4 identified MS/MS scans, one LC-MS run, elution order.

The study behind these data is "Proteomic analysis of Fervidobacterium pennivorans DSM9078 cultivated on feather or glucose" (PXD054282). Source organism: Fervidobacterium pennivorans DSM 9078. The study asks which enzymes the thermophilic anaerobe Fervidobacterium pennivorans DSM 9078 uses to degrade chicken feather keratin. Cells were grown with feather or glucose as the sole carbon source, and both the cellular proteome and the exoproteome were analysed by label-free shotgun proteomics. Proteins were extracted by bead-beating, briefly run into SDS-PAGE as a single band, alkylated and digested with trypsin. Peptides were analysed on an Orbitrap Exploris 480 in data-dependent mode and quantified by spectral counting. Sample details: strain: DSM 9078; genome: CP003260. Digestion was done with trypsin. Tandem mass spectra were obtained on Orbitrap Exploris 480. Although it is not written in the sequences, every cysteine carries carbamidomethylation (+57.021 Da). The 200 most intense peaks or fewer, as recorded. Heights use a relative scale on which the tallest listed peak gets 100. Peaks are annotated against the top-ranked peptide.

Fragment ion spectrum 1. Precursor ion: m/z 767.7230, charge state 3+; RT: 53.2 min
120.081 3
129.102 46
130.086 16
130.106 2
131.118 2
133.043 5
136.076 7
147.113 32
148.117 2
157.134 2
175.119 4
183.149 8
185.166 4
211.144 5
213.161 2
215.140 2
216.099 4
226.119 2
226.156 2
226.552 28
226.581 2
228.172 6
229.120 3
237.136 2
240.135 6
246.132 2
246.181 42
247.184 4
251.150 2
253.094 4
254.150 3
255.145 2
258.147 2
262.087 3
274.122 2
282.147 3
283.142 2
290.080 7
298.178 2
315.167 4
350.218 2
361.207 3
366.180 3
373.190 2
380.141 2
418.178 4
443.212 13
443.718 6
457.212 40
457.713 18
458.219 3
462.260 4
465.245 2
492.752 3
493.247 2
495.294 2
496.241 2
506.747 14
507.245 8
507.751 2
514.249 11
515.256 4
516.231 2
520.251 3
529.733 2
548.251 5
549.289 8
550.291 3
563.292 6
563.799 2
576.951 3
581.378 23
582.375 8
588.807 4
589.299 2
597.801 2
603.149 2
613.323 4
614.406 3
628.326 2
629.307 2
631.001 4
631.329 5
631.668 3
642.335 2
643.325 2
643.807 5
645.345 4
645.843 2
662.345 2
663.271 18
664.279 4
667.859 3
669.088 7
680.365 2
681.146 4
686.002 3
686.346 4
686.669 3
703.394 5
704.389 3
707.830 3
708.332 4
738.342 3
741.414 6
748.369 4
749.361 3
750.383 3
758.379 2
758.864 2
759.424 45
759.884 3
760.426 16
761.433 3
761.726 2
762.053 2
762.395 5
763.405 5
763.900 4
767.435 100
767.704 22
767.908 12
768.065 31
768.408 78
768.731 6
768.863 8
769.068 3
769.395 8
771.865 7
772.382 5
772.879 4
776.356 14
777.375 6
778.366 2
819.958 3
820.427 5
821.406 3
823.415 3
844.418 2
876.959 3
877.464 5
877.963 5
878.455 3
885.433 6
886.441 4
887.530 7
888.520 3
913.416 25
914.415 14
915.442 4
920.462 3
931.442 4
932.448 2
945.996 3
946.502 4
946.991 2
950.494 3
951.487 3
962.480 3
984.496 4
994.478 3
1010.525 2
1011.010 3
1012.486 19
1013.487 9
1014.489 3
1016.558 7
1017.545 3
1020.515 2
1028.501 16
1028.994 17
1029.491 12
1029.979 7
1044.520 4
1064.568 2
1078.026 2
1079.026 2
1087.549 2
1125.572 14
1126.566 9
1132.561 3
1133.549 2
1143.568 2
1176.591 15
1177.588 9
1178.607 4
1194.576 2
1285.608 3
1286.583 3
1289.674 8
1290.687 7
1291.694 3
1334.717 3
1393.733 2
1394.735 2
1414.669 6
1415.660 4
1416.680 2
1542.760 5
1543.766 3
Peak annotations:
147.113,y1 +K
246.181,y2 +V
361.207,y3 +D
462.260,y4 +T
549.289,y5 +S
759.424,y7 +PI
887.530,y8 +K
1016.558,y9 +E
1176.591,y10 +C
588.807,y10++
1289.674,y11 +I
645.345,y11++
819.958,y14++ +LHV
877.464,y15++ +D
945.996,y16++ +H
1010.525,y17++ +E
282.147,b3 +[-17.0265]-QAV
548.251,b5 +EH
663.271,b6 +D
776.356,b7 +L
913.416,b8 +H
457.212,b8++
1012.486,b9 +V
506.747,b9++
1125.572,b10 +I
563.292,b10++
1285.608,b11 +C
1414.669,b12 +E
707.830,b12++
1542.760,b13 +K
771.865,b13++
876.959,b15++ +PI
920.462,b16++ +S
1028.501,b18++ +TD
1078.026,b19++ +V
129.102,y1-H2O
130.086,y1-NH3
228.172,y2-H2O
741.414,y7-H2O
994.478,b9-H2O
962.480,b17-NH3++
254.150,a3
520.251,a5
748.369,a7
984.496,a9
761.726,precursor-H2O+++
183.149,internal-PI-CO
185.166,internal-VI-CO
211.144,internal-PI
213.161,internal-VI
226.156,internal-KP
229.120,internal-VE
237.136,internal-HV
240.135,internal-EK-H2O
251.150,internal-LH
253.094,internal-HD
258.147,internal-EK
262.087,internal-CE-CO
274.122,internal-IC
290.080,internal-CE
298.178,internal-PIS
350.218,internal-LHV
366.180,internal-VEH
373.190,internal-VIC
418.178,internal-CEK
465.245,internal-DLHV
514.249,internal-PISTD
613.323,internal-PISTDV
133.043,imm C(cam)
130.106,y1-H2O 13C
148.117,y1 13C
247.184,y2 13C
457.713,b8++ 13C
458.219,b8++ 13C2
507.245,b9++ 13C
507.751,b9++ 13C2
515.256,internal-PISTD 13C
550.291,y5 13C
563.799,b10++ 13C
645.843,y11++ 13C
664.279,b6 13C
708.332,b12++ 13C
760.426,y7 13C
761.433,y7 13C2
762.053,precursor-H2O+++ 13C
762.395,precursor-H2O+++ 13C2
877.963,y15++ 13C
914.415,b8 13C
946.502,y16++ 13C
1013.487,b9 13C
1014.489,b9 13C2
1028.994,b18++ 13C
1029.491,b18++ 13C2
1126.566,b10 13C
1177.588,y10 13C
1290.687,y11 13C
1291.694,y11 13C2
1543.766,b13 13C
Top candidate: [-17.0265]-QAVEHDLHVICEKPISTDVK (99%)
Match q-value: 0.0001

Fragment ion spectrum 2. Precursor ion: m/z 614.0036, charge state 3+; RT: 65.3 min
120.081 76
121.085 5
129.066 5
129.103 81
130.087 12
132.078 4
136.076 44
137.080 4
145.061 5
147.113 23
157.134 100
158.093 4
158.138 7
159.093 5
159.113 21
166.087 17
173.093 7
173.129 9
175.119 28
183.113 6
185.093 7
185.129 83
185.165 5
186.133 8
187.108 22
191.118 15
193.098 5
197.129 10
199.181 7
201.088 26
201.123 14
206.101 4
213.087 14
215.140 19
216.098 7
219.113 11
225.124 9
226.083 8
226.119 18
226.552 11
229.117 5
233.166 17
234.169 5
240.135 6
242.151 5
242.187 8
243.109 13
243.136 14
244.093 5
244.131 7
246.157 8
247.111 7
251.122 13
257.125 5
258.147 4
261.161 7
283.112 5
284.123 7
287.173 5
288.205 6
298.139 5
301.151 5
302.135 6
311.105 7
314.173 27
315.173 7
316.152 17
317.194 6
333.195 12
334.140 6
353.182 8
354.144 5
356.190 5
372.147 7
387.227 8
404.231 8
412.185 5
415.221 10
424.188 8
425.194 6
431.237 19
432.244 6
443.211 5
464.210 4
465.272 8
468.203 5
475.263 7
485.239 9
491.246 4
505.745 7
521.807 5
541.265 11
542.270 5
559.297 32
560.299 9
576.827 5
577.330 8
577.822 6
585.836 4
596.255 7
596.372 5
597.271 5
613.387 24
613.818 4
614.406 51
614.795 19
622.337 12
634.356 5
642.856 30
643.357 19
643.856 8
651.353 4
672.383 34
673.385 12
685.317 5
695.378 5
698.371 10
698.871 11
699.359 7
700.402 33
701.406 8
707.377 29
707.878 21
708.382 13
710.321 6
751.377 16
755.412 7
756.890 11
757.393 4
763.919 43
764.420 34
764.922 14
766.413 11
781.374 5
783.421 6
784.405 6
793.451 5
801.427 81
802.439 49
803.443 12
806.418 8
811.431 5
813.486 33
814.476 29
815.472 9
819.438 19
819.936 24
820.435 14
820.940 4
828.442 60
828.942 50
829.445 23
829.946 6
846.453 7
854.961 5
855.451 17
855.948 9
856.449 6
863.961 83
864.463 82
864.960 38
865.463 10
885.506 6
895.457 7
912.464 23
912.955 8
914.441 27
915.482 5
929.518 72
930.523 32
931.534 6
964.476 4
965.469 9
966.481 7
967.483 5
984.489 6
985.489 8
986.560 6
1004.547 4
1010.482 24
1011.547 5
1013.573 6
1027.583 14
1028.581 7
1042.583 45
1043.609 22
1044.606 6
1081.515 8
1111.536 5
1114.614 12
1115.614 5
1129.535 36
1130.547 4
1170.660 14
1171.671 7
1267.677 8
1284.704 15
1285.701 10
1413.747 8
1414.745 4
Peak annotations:
175.119,y1 +R
246.157,y2 +A
317.194,y3 +A
431.237,y4 +N
559.297,y5 +Q
672.383,y6 +I
801.427,y7 +E
929.518,y8 +K
521.807,y9++ +L
1170.660,y10 +Q
585.836,y10++
1284.704,y11 +N
642.856,y11++
1413.747,y12 +E
707.377,y12++
763.919,y13++ +L
828.442,y14++ +E
863.961,y15++ +A
185.129,b2 +IA
314.173,b3 +E
158.093,y1-NH3
783.421,y7-H2O
576.827,y10-H2O++
1267.677,y11-NH3
698.371,y12-H2O++
698.871,y12-NH3++
755.412,y13-NH3++
819.438,y14-H2O++
819.936,y14-NH3++
854.961,y15-H2O++
855.451,y15-NH3++
781.374,b7-NH3
157.134,a2
173.093,internal-AE-CO
201.088,internal-AE
215.140,internal-EL-CO
216.098,internal-EN-CO
225.124,internal-EL-H2O
226.083,internal-EN-H2O
240.135,internal-KE-H2O
242.151,internal-QL
242.187,internal-LK
243.109,internal-NQ
243.136,internal-EL
244.093,internal-EN
257.125,internal-NAA
258.147,internal-KE
485.239,internal-LENQ
158.138,a2 13C
186.133,b2 13C
432.244,y4 13C
560.299,y5 13C
577.330,y10-H2O++ 13C
643.357,y11++ 13C
643.856,y11++ 13C2
673.385,y6 13C
707.878,y12++ 13C
708.382,y12++ 13C2
764.420,y13++ 13C
764.922,y13++ 13C2
820.435,y14-NH3++ 13C
820.940,y14-NH3++ 13C2
828.942,y14++ 13C
829.445,y14++ 13C2
829.946,y14++ 13C3
855.948,y15-NH3++ 13C
856.449,y15-NH3++ 13C2
864.463,y15++ 13C
864.960,y15++ 13C2
865.463,y15++ 13C3
930.523,y8 13C
931.534,y8 13C2
1171.671,y10 13C
1285.701,y11 13C
1414.745,y12 13C
Top candidate: IAELENQLKEIQNAAR (99%)
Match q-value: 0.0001
Probable co-eluting peptide: VSGAYEFAAWK [z=2] - y1 147.113, b2 187.108, b3 244.131, y2 333.195, y3 404.231, y5 622.337, y6 751.377, y7 914.441, y10 1129.535

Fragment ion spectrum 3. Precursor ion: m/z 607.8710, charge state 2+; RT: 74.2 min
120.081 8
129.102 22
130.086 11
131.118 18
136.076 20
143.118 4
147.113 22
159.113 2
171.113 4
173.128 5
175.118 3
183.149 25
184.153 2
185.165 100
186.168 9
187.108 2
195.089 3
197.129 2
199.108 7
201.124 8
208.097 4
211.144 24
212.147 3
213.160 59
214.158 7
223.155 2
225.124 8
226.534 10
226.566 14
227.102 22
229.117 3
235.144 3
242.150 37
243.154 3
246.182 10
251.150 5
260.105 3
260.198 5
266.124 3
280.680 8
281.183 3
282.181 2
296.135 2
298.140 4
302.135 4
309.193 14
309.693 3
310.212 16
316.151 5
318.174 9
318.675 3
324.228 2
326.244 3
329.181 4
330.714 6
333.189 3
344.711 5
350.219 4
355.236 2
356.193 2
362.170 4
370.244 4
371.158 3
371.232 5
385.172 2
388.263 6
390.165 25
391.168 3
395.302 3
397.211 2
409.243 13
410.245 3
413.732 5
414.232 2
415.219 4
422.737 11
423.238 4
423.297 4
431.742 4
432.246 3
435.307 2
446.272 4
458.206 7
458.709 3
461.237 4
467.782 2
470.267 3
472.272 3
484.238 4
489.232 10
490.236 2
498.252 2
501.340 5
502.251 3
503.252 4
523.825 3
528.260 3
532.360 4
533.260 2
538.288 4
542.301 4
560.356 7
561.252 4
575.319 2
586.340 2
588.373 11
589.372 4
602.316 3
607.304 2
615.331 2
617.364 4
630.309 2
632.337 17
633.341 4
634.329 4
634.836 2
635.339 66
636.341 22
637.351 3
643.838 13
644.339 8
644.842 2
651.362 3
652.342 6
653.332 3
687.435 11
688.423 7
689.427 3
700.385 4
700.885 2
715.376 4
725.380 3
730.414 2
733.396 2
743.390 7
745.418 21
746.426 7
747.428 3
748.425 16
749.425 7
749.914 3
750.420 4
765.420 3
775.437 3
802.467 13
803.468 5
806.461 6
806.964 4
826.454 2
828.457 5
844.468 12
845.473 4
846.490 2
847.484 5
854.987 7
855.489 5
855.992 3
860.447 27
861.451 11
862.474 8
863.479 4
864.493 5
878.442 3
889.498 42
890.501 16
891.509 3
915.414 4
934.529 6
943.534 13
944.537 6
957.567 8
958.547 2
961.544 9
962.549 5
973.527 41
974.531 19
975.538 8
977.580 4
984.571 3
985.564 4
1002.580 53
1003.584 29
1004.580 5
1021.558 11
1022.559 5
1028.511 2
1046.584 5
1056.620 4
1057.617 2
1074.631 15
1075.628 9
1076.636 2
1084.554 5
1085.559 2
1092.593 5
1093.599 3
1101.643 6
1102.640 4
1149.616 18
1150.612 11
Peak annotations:
147.113,y1 +K
260.198,y2 +L
501.340,y4 +LQ
588.373,y5 +S
687.435,y6 +V
802.467,y7 +D
889.498,y8 +S
1002.580,y9 +L
1101.643,y10 +V
213.160,b2 +IV
326.244,b3 +L
129.102,y1-H2O
130.086,y1-NH3
370.244,y3-H2O
371.232,y3-NH3
984.571,y9-H2O
985.564,y9-NH3
185.165,a2
298.140,internal-LSD-H2O
302.135,internal-SDV
316.151,internal-LSD
329.181,internal-SLQ
355.236,internal-LQL
415.219,internal-VLSD
186.168,a2 13C
589.372,y5 13C
803.468,y7 13C
890.501,y8 13C
891.509,y8 13C2
1003.584,y9 13C
1004.580,y9 13C2
1102.640,y10 13C
Top candidate: IVLSDVSLQLK (99%)
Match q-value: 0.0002
Probable co-eluting peptide: IPLVLHGASSVLPEYVK [z=3] - b2 211.144, y2 246.182, b3 324.228, y3 409.243, b4 423.297, y4 538.288, y5 635.339, y6 748.425, y8 934.529, y9 1021.558, b11 1074.631, y10 1092.593, y11 1149.616

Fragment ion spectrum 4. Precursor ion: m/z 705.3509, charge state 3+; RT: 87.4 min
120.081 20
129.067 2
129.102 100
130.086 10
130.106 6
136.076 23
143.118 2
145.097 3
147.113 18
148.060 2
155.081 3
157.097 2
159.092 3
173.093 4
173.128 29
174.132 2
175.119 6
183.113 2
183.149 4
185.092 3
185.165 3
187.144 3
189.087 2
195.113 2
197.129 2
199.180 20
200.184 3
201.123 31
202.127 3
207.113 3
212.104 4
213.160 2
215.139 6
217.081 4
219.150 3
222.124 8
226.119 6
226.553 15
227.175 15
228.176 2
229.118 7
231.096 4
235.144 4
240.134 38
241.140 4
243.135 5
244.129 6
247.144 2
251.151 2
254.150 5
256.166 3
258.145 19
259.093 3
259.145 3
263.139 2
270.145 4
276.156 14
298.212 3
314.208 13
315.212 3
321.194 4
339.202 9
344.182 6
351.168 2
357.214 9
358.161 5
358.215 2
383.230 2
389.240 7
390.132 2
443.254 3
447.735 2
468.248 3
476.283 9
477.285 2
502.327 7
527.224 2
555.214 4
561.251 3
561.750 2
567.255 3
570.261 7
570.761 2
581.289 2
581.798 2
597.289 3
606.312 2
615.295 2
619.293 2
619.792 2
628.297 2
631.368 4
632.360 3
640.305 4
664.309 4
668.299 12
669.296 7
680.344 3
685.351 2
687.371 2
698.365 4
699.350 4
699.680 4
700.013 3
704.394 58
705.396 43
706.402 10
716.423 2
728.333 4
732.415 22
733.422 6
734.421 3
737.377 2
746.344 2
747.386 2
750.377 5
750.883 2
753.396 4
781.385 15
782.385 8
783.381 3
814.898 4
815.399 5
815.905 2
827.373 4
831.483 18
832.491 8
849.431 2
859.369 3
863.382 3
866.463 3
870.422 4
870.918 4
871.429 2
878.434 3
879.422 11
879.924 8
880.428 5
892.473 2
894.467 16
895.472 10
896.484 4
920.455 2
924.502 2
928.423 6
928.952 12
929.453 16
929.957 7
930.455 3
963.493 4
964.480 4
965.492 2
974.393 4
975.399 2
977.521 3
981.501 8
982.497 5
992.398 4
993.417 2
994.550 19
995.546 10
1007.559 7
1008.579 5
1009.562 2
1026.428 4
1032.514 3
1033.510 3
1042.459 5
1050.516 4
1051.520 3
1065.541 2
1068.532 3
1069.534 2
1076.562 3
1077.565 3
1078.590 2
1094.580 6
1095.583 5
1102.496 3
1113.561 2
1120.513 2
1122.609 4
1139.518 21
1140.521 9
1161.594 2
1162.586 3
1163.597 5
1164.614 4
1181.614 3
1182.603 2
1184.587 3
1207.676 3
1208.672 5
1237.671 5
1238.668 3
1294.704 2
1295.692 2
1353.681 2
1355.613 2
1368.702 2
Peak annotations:
147.113,y1 +K
276.156,y2 +E
389.240,y3 +I
502.327,y4 +L
631.368,y5 +E
732.415,y6 +T
831.483,y7 +V
994.550,y8 +Y
1237.671,y10 +DK
1368.702,y11 +M
750.377,y12++ +M
814.898,y13++ +E
879.422,y14++ +E
928.952,y15++ +V
258.145,b2 +EK
357.214,b3 +V
615.295,b5 +EE
746.344,b6 +M
992.398,b8 +MD
1120.513,b9 +K
129.102,y1-H2O
130.086,y1-NH3
977.521,y8-NH3
870.422,y14-H2O++
240.134,b2-H2O
339.202,b3-H2O
468.248,b4-H2O
597.289,b5-H2O
728.333,b6-H2O
859.369,b7-H2O
974.393,b8-H2O
1102.496,b9-H2O
699.350,precursor-H2O+++
344.182,internal-TEL
358.161,internal-VEE
390.132,internal-EEM
443.254,internal-VTEL
136.076,imm Y
130.106,y1-H2O 13C
241.140,b2-H2O 13C
259.145,b2 13C
358.215,b3 13C
699.680,precursor-H2O+++ 13C
700.013,precursor-H2O+++ 13C2
733.422,y6 13C
734.421,y6 13C2
750.883,y12++ 13C
815.399,y13++ 13C
815.905,y13++ 13C2
832.491,y7 13C
870.918,y14-H2O++ 13C
879.924,y14++ 13C
880.428,y14++ 13C2
929.453,y15++ 13C
929.957,y15++ 13C2
930.455,y15++ 13C3
975.399,b8-H2O 13C
995.546,y8 13C
1238.668,y10 13C
Top candidate: EKVEEMMDKYVTELIEK (99%)
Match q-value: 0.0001